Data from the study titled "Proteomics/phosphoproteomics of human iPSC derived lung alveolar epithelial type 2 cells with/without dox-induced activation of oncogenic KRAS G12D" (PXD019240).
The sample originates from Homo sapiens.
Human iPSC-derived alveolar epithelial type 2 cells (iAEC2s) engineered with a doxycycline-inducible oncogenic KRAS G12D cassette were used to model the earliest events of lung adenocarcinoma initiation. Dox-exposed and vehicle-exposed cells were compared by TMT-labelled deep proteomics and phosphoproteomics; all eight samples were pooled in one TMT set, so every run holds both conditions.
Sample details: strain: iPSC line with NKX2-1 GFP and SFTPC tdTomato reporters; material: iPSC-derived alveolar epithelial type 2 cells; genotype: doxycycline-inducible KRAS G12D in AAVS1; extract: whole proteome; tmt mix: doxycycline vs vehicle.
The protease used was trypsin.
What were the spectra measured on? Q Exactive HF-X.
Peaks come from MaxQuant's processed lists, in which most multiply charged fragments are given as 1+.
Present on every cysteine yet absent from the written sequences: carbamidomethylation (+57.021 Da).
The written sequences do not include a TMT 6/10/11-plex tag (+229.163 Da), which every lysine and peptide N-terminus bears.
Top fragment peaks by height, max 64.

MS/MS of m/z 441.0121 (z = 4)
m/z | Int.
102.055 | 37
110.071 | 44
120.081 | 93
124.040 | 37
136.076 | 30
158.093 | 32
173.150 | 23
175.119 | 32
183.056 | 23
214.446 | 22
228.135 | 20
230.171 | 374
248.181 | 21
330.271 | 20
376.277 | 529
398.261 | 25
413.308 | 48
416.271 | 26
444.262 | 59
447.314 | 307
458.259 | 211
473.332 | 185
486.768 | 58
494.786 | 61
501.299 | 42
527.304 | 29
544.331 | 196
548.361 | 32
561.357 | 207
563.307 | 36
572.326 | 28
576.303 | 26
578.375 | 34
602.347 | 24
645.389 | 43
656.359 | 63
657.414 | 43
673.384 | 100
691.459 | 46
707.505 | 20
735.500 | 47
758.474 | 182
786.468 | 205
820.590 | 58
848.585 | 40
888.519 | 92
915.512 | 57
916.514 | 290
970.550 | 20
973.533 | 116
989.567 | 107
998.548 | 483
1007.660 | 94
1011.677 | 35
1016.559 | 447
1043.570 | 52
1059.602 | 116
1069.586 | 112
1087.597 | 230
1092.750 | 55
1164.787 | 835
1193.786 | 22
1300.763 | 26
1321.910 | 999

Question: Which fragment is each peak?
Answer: 376.277 y1 +K | 447.314 y2 +A | 561.357 y3 +N | 501.299 b2 +RD | 602.347 b3 +T | 673.384 b4 +A | 786.468 b5 +L | 915.512 b6 +E | 458.259 b6²⁺ | 1016.559 b7 +T | 1087.597 b8 +A | 544.331 y3-NH3 | 657.414 y4-NH3 | 656.359 b4-NH3 | 998.548 b7-H2O | 1069.586 b8-H2O | 645.389 a4 | 758.474 a5 | 1059.602 a8 | 228.135 internal LN | 102.055 immonium E | 230.171 intact tag

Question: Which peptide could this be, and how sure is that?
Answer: RDTALETALNAK
Conf.: 0.99

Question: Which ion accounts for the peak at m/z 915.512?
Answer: m/z 915.512 is b6: the first 6 residues (RDTALE), charge 1+.

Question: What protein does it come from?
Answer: SWI/SNF-related matrix-associated actin-dependent regulator of chromatin subfamily A member 4 (SMARCA4, P51532), residues 426 to 437.

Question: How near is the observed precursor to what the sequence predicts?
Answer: Against the calculated m/z of 441.0122, the error is -0.3 ppm.